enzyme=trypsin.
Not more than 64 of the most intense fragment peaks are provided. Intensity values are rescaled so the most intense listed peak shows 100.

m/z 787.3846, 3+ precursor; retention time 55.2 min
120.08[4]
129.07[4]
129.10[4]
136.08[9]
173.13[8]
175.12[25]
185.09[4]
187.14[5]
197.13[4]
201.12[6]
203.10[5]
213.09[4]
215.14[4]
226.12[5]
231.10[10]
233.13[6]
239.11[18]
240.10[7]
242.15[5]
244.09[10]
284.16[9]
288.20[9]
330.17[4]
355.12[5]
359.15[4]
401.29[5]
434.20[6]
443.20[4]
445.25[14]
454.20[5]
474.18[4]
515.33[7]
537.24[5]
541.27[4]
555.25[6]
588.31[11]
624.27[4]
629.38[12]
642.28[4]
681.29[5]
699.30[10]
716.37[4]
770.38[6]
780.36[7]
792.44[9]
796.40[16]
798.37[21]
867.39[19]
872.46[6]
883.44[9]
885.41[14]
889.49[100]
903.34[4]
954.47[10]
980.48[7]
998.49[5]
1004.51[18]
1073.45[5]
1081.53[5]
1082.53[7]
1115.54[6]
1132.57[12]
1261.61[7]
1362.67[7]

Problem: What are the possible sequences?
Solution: THSQTSGVSLTEQDPYNNIIR
Confidence in the match: secure

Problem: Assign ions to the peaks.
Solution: y1 175.12; y2 288.20; y3 401.29; y4 515.33; y5 629.38; y6 792.44; y7 889.49; y7 2+ 445.25; y8 1004.51; y9 1132.57; y10 1261.61; y11 1362.67; b2 239.11; b4 454.20; b5 555.25; b6 642.28; b7 699.30; b8 798.37; b9 885.41; b9 2+ 443.20; b10 998.49; y7-NH3 872.46; y9-NH3 1115.54; b5-H2O 537.24; b6-H2O 624.27; b7-H2O 681.29; b8-H2O 780.36; b9-H2O 867.39; b9-H2O 2+ 434.20; b10-H2O 980.48; b11-H2O 1081.53; b11-H2O 2+ 541.27; a8 770.38; int. SL-CO 173.13; int. DP-CO 185.09; int. LT-CO 187.14; int. LT-H2O 197.13; int. SL 201.12; int. TE-CO 203.10; int. DP 213.09; int. LT 215.14; int. TE 231.10; int. QD 244.09; int. TEQ 359.15; int. TEQD 474.18; imm. Y 136.08